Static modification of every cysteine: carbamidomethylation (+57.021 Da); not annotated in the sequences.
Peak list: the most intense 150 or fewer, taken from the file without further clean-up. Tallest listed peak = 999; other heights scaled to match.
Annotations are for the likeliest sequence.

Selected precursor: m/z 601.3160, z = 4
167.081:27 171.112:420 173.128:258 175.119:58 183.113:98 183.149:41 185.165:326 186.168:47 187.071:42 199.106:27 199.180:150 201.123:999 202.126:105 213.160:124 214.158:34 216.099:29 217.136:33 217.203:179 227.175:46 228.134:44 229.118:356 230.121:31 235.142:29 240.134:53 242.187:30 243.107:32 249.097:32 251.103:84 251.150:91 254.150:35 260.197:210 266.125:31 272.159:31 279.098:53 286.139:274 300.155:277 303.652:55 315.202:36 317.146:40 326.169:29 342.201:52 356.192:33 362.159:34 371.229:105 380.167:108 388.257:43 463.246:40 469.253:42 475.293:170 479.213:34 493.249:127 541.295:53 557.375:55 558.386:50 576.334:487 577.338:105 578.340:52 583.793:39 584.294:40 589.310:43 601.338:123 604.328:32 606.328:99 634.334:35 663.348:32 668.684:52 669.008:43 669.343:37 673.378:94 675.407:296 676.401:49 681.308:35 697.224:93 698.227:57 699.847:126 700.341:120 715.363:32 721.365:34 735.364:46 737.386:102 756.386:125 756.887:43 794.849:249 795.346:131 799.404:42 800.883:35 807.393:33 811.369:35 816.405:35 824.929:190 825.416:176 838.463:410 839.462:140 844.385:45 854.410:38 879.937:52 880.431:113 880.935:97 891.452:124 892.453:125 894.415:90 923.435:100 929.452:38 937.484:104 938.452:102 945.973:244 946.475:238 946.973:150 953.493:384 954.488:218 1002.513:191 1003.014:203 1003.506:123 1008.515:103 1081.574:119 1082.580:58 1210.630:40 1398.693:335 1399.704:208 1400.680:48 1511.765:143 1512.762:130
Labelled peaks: 171.11 is b2; 173.13 is int VT-CO; 183.11 is int VT-H2O; 187.07 is int AD; 199.18 is int IL-CO; 201.12 is int VT; 202.13 is int VT M+1; 216.10 is int SQ; 227.18 is int IL; 228.13 is int LN; 229.12 is int DI; 230.12 is int DI M+1; 242.19 is y2-H2O; 243.11 is int NQ; 251.10 is int DY-CO; 251.15 is int HL; 260.20 is y2; 266.13 is int QH; 279.10 is int DY; 286.14 is b3; 300.16 is int ADI; 317.15 is int TSQ; 342.20 is int DIL; 356.19 is int LNQ; 371.23 is y3-NH3; 380.17 is int NQH; 388.26 is y3; 475.29 is y4; 479.21 is int DYVT; 493.25 is int LNQH; 541.30 is y9^2+; 576.33 is y5; 577.34 is y5 M+1; 578.34 is y5 M+2; 668.68 is y17^3+; 675.41 is y6; 699.85 is y12^2+; 737.39 is b7-NH3; 756.39 is y13^2+; 756.89 is y13^2+ M+1; 816.41 is y14-NH3^2+; 824.93 is y14^2+; 838.46 is y7; 839.46 is y7 M+1; 879.94 is y15-H2O^2+; 880.43 is y15-NH3^2+; 880.94 is y15-NH3^2+ M+1; 891.45 is b8; 892.45 is b8 M+1; 945.97 is y16^2+; 946.48 is y16^2+ M+1; 946.97 is y16^2+ M+2; 953.49 is y8; 954.49 is y8 M+1; 1002.51 is y17^2+; 1003.01 is y17^2+ M+1; 1081.57 is y9; 1082.58 is y9 M+1; 1210.63 is y10; 1398.69 is y12; 1399.70 is y12 M+1; 1511.77 is y13; 1512.76 is y13 M+1
Sequence: VADILNQHLGMEKDYVTSQLK
Certainty: very high
Chemical formula: C105H172N28O34S
Error: +1.6 ppm
Explained intensity: 71%
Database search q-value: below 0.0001
Protein match: Penicillin-binding protein PBP2X (pbp2x, A0AAX1K0V7)
Residues: 123-143
Taxon: Streptococcus mutans
Order not shown by the fragments: V1-A2, N6-Q7, G10-M11, L20-K21

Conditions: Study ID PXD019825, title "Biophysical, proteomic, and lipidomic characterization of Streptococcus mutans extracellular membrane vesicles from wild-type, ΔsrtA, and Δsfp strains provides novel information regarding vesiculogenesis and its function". Organism of origin: Streptococcus mutans serotype C. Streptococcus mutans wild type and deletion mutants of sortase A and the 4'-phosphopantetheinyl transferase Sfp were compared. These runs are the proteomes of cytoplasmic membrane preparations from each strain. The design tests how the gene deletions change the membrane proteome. Conditions of this sample: material: cytoplasmic membrane; medium: Terleckyj defined medium; genotype: srtA deletion. Digestion was done with trypsin. Data were collected on Q Exactive HF.